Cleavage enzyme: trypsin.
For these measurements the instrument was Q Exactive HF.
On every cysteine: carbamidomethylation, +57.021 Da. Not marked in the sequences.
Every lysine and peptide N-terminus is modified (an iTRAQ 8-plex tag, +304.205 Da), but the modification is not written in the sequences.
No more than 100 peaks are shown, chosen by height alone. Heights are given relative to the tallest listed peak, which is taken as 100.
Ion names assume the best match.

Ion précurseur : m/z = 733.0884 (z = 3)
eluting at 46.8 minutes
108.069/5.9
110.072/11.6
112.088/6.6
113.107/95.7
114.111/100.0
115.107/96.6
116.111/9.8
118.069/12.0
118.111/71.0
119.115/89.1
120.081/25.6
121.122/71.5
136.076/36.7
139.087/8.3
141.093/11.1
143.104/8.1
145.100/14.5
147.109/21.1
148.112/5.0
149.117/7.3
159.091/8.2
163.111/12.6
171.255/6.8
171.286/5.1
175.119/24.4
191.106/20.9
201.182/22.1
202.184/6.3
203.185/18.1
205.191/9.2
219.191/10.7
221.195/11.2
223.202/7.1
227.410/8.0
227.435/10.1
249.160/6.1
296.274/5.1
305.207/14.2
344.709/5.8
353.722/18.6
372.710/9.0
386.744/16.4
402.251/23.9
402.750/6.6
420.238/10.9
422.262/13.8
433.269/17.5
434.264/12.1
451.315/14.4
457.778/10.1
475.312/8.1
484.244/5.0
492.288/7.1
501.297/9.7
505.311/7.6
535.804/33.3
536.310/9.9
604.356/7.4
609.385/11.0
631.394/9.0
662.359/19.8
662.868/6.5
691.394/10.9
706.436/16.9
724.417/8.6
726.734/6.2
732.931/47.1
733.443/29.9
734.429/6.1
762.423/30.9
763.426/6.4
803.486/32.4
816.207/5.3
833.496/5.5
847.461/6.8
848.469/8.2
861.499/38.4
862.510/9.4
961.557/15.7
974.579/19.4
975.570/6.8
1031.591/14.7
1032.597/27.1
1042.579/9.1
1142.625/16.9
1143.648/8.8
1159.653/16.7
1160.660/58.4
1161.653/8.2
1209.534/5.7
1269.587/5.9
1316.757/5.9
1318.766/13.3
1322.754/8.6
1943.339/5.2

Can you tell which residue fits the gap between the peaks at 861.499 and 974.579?
The observed gap, 113.080, agrees with the residue mass of leucine or isoleucine (L/I), 113.084.

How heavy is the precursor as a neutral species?
Result 2196.243 Da; calc: (m/z − 1.00728) × 3.

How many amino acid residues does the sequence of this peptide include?
The peptide has 16 residues.

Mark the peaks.
451.315 [y1], 609.385 [y3], 706.436 [y4], 353.722 [y4 2+], 803.486 [y5], 402.251 [y5 2+], 475.312 [b2], 604.356 [b3], 691.394 [b4], 762.423 [b5], 861.499 [b6], 974.579 [b7], 1318.766 [y10-H2O], 734.429 [a5], 833.496 [a6], 136.076 [imm(Y)], 113.107 [reporter ion], 114.111 [reporter ion], 115.107 [reporter ion], 116.111 [reporter ion], 118.111 [reporter ion], 119.115 [reporter ion], 121.122 [reporter ion], 402.750 [y5 2+ isotope], 763.426 [b5 isotope], 862.510 [b6 isotope]

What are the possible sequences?
GLESAVIYGSLPPGTK
Confidence: almost certain, 99%